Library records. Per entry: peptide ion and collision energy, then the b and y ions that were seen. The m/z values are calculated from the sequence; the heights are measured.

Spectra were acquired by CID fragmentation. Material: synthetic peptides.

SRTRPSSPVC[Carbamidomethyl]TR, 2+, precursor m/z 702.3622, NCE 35
1160.584 <17> "y10+"
1059.536 <6> "y9+"
903.435 <94> "y8+"
719.350 <11> "y6+"
685.374 <100> "b6+"
658.846 <39> "y11++"
632.318 <17> "y5+"
615.306 <33> "b11++"
580.796 <17> "y10++"
564.783 <11> "b10++"
535.266 <6> "y4+"
530.272 <6> "y9++"
501.289 <39> "b4+"
484.767 <11> "b9++"
244.140 <6> "b2+"

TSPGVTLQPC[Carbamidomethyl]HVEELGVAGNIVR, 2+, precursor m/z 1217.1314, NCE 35
1992.033 <7> "y18+"
1932.948 <1> "b19+"
1890.985 <5> "y17+"
1875.927 <3> "b18+"
1804.890 <5> "b17+"
1777.901 <12> "y16+"
1649.843 <100> "y15+"
1648.800 <7> "b15+"
1552.790 <2> "y14+"
1535.716 <5> "b14+"
1406.673 <6> "b13+"
1392.759 <5> "y13+"
1277.631 <4> "b12+"
1255.700 <11> "y12+"
1178.562 <3> "b11+"
1166.608 <5> "y22++"
1156.632 <13> "y11+"
1123.092 <78> "y21++"
1080.541 <1> "b21++"
1074.565 <3> "y20++"
1046.054 <3> "y19++"
1041.503 <2> "b10+"
1027.589 <8> "y10+"
996.520 <7> "y18++"
966.978 <2> "b19++"
945.996 <3> "y17++"
902.949 <1> "b17++"
898.547 <7> "y9+"
889.454 <2> "y16++"
881.473 <2> "b9+"
825.425 <5> "y15++"
785.463 <11> "y8+"
784.420 <4> "b8+"
728.441 <2> "y7+"
629.373 <7> "y6+"
558.336 <2> "y5+"
543.277 <1> "b6+"
501.314 <2> "y4+"
442.230 <2> "b5+"

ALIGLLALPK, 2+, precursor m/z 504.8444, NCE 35
862.576 <2> "b9+"
824.560 <74> "y8+"
765.523 <44> "b8+"
711.476 <97> "y7+"
654.455 <17> "y6+"
652.439 <41> "b7+"
581.402 <20> "b6+"
541.371 <35> "y5+"
469.326 <10> "y9++"
468.318 <23> "b5+"
428.287 <28> "y4+"
412.784 <100> "y8++"
357.250 <38> "y3+"
356.242 <2> "y7++"
355.234 <9> "b4+"
327.731 <3> "y6++"
298.213 <16> "b3+"
244.166 <34> "y2+"
185.128 <20> "b2+"

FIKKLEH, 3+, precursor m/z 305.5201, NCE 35
526.298 <12> "y4+"
517.350 <4> "b4+"
398.203 <12> "y3+"
389.255 <14> "b3+"
384.242 <100> "y6++"
380.242 <6> "b6++"
327.700 <72> "y5++"
315.721 <4> "b5++"
285.119 <6> "y2+"
263.653 <6> "y4++"
261.160 <10> "b2+"
259.178 <6> "b4++"
199.605 <8> "y3++"
156.077 <30> "y1+"

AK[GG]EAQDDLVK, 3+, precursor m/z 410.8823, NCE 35
985.458 <2> "b8+"
917.457 <1> "y8+"
788.415 <4> "y7+"
757.348 <2> "b6+"
717.378 <37> "y6+"
642.321 <4> "b5+"
589.319 <100> "y5+"
580.301 <7> "y9++"
542.767 <22> "b9++"
514.262 <27> "b4+"
493.233 <13> "b8++"
474.292 <34> "y4+"
459.232 <24> "y8++"
443.225 <27> "b3+"
436.691 <13> "b7++"
394.711 <18> "y7++"
379.177 <36> "b6++"
359.265 <42> "y3+"
321.664 <44> "b5++"
314.182 <24> "b2+"
295.163 <10> "y5++"
257.635 <36> "b4++"
246.181 <9> "y2+"
237.650 <3> "y4++"
222.116 <3> "b3++"
157.595 <3> "b2++"
147.113 <17> "y1+"

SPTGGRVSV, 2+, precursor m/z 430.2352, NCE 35
772.431 <4> "y8+"
742.384 <7> "b8+"
675.378 <73> "y7+"
655.352 <12> "b7+"
574.331 <87> "y6+"
556.284 <4> "b6+"
517.309 <27> "y5+"
460.288 <3> "y4+"
400.183 <3> "b5+"
386.719 <85> "y8++"
371.696 <28> "b8++"
343.161 <7> "b4+"
338.193 <100> "y7++"
328.180 <3> "b7++"
304.187 <3> "y3+"
287.669 <7> "y6++"
286.140 <9> "b3+"
205.118 <12> "y2+"
185.092 <37> "b2+"

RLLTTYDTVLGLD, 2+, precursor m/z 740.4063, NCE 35
1233.684 <49> "b11+"
1176.662 <59> "b10+"
1097.536 <3> "y10+"
1063.578 <60> "b9+"
996.488 <4> "y9+"
964.510 <9> "b8+"
895.441 <3> "y8+"
863.462 <6> "b7+"
748.435 <5> "b6+"
732.377 <13> "y7+"
673.888 <100> "b12++"
617.350 <93> "y6+"
588.835 <14> "b10++"
585.372 <7> "b5+"
532.293 <11> "b9++"
516.303 <3> "y5+"
484.324 <6> "b4+"
482.759 <3> "b8++"
417.234 <22> "y4+"
383.277 <5> "b3+"
304.150 <10> "y3+"
270.192 <1> "b2+"
247.129 <6> "y2+"

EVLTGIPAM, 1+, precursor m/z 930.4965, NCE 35
781.445 <8> "b8+"
710.408 <1> "b7+"
702.385 <4> "y7+"
613.356 <100> "b6+"
589.301 <3> "y6+"
500.271 <13> "b5+"
443.250 <1> "b4+"
318.148 <7> "y3+"

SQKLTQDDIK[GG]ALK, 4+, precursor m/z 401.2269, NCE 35
1029.521 <1> "b9+"
916.437 <6> "b8+"
801.483 <2> "y6+"
686.383 <6> "b6+"
671.852 <5> "b11++"
636.333 <8> "b10++"
629.854 <3> "y10++"
573.372 <31> "y4+"
558.325 <11> "b5+"
522.788 <9> "y8++"
515.264 <38> "b9++"
505.623 <8> "y12+++"
485.932 <31> "b12+++"
462.937 <73> "y11+++"
458.722 <56> "b8++"
457.277 <18> "b4+"
448.237 <18> "b11+++"
424.558 <32> "b10+++"
420.238 <4> "y10+++"
382.544 <100> "y9+++"
348.861 <6> "y8+++"
344.193 <42> "b3+"
343.695 <53> "b6++"
331.234 <54> "y3+"
306.175 <2> "y7+++"
287.190 <26> "y4++"
279.666 <7> "b5++"
260.197 <21> "y2+"
229.142 <3> "b4++"
216.098 <19> "b2+"
147.113 <19> "y1+"

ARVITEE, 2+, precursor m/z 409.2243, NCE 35
670.388 <100> "b6+"
590.303 <23> "y5+"
541.346 <43> "b5+"
491.235 <4> "y4+"
440.298 <70> "b4+"
378.151 <54> "y3+"
373.706 <3> "y6++"
335.698 <11> "b6++"
327.214 <12> "b3+"
277.103 <15> "y2+"
271.176 <1> "b5++"
228.146 <13> "b2+"
148.060 <40> "y1+"

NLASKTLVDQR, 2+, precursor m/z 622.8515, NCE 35
1070.584 <5> "b10+"
1017.569 <12> "y9+"
946.532 <1> "y8+"
942.525 <55> "b9+"
827.499 <43> "b8+"
731.405 <53> "y6+"
728.430 <21> "b7+"
630.357 <18> "y5+"
615.346 <14> "b6+"
565.830 <79> "y10++"
535.796 <3> "b10++"
517.273 <33> "y4+"
514.298 <16> "b5+"
509.288 <48> "y9++"
473.769 <2> "y8++"
471.766 <20> "b9++"
430.253 <1> "y7++"
418.204 <48> "y3+"
386.203 <2> "b4+"
364.719 <1> "b7++"
303.178 <100> "y2+"
228.134 <5> "b2+"

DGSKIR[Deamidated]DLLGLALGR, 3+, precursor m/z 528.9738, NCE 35
1056.568 <4> "b10+"
999.547 <3> "b9+"
927.562 <1> "y9+"
886.463 <13> "b8+"
773.379 <1> "b7+"
705.901 <7> "b14++"
699.451 <13> "y7+"
677.390 <45> "b13++"
663.417 <2> "y12++"
658.352 <3> "b6+"
620.848 <51> "b12++"
599.369 <2> "y11++"
586.367 <100> "y6+"
585.330 <36> "b11++"
501.267 <12> "b5+"
500.277 <83> "b9++"
443.735 <12> "b8++"
416.262 <53> "y4+"
388.183 <3> "b4+"
350.229 <9> "y7++"
345.224 <44> "y3+"
293.687 <2> "y6++"
265.176 <1> "y5++"
260.088 <1> "b3+"
232.140 <24> "y2+"
194.595 <1> "b4++"
175.119 <2> "y1+"